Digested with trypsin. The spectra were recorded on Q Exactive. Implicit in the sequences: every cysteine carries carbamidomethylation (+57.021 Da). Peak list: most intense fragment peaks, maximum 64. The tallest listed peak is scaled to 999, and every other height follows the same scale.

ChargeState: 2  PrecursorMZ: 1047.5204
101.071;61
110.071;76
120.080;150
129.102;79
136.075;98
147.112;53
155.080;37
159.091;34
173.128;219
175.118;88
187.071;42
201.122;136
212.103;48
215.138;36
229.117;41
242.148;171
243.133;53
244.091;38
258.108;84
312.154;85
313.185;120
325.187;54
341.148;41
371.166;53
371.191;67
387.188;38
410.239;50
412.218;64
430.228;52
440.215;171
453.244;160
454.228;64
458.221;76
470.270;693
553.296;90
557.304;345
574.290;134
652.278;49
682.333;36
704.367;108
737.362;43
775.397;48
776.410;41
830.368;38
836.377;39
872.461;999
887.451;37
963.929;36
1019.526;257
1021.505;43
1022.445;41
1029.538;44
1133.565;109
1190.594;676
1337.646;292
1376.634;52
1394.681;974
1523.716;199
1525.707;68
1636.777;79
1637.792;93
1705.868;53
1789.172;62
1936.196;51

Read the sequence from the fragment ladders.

Given a precursor m/z of 1047.5204 and a charge of 2+, the neutral mass equals 2093.026 Da.

y-ion series, C-terminus onward, starting at 19.018 (water plus a proton):
y1 175.118: +156.100 = R
y? 470.270: +295.152 = a gap, not read here
y? 557.304: +87.034 = S
y? 704.367: +147.063 = F
y? 775.397: +71.030 = A
y? 872.461: +97.064 = P
y? 1019.526: +147.065 = F
y? 1133.565: +114.039 = N
y? 1190.594: +57.029 = G
y? 1337.646: +147.052 = F
y? 1394.681: +57.035 = G
y? 1523.716: +129.035 = E
Taking the last y ion from MH+ leaves 570.32 = a gap, not read here

b series, N-terminal end first, starting from the mass of a proton (1.007):
b2 201.122: +200.115 = maybe L/I + S, or T + V; order not shown
b? 387.188: +186.066 = maybe W, or A + D, or E + G; order not shown
b? 458.221: +71.033 = A

Joining the ladders at b 458.221 and y 1523.716: 113.10 = L/I

So far the sequence reads [200.115 Da][186.066 Da]ALEGFGNFPAFS[295.152 Da]R, with masses in place of the unread parts. I and L are not distinguished.

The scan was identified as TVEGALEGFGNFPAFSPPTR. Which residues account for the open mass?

200.115 = TV (calculated 200.116)
186.066 = EG (calculated 186.064)
295.152 = PPT (calculated 295.153)
Whole peptide: calculated 2093.022 Da, measured 2093.026.

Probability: 99%
Annotation:
120.08  imm(F)
173.13  a2
175.12  y1
187.07  internal-EG
201.12  b2
215.14  internal-LE-CO
229.12  internal-VE
242.15  internal-GAL
243.13  internal-LE
258.11  internal-EGA
312.15  b3-H2O
371.19  internal-EGAL
387.19  b4
430.23  a5
440.22  b5-H2O
453.24  y4-NH3
458.22  b5
470.27  y4
553.30  b6-H2O
557.30  y5
682.33  b7-H2O
704.37  y6
775.40  y7
872.46  y8
1019.53  y9
1133.57  y10
1190.59  y11
1337.65  y12
1394.68  y13
1523.72  y14